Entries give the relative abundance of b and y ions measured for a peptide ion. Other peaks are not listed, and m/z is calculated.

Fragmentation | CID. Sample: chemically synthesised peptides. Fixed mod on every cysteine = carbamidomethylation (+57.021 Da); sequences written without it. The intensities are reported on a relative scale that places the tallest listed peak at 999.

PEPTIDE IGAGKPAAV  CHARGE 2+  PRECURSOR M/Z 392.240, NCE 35
118.086	90	y1+
171.113	551	b2+
189.123	63	y2+
214.137	6	b5++
242.150	175	b3+
243.158	43	y5++
260.160	3	y3+
298.182	6	b7++
299.171	38	b4+
307.187	92	y7++
333.700	197	b8++
335.698	30	y8++
357.213	120	y4+
427.266	96	b5+
485.308	46	y5+
524.319	7	b6+
542.330	409	y6+
595.356	93	b7+
613.367	955	y7+
666.393	451	b8+
670.388	999	y8+

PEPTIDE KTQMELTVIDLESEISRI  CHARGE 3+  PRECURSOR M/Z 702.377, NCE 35
188.121	1	y3++
230.150	3	b2+
245.128	7	b4++
288.203	54	y2+
309.184	2	y5++
358.208	7	b3+
366.191	3	b6++
375.235	33	y3+
416.715	6	b7++
417.222	7	y7++
466.250	13	b8++
488.319	51	y4+
489.249	12	b4+
522.792	18	b9++
531.277	7	y9++
580.305	36	b10++
617.362	24	y5+
618.292	26	b5+
637.354	109	y11++
687.877	91	y12++
731.376	18	b6+
744.884	34	b13++
809.406	137	b14++
832.423	13	b7+
833.436	33	y7+
865.948	644	b15++
874.461	20	y15++
909.464	207	b16++
931.492	62	b8+
938.490	22	y16++
946.520	16	y8+
987.514	999	b17++
1044.576	15	b9+
1061.547	4	y9+
1159.603	24	b10+
1174.631	2	y10+
1272.687	4	b11+
1273.700	12	y11+
1374.747	1	y12+

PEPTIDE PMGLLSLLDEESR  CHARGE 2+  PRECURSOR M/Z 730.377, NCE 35
229.101	36	b2+
262.151	56	y2+
286.122	147	b3+
391.194	63	y3+
399.206	239	b4+
431.219	9	y7++
512.290	269	b5+
520.236	212	y4+
531.277	22	y9++
599.322	194	b6+
616.330	74	y11++
635.263	400	y5+
681.850	90	y12++
712.406	674	b7+
748.347	488	y6+
825.490	103	b8+
861.431	310	y7+
940.517	146	b9+
948.463	999	y8+
1061.547	580	y9+
1069.560	39	b10+
1174.631	42	y10+
1198.602	59	b11+
1231.653	347	y11+
1285.634	16	b12+
1362.693	28	y12+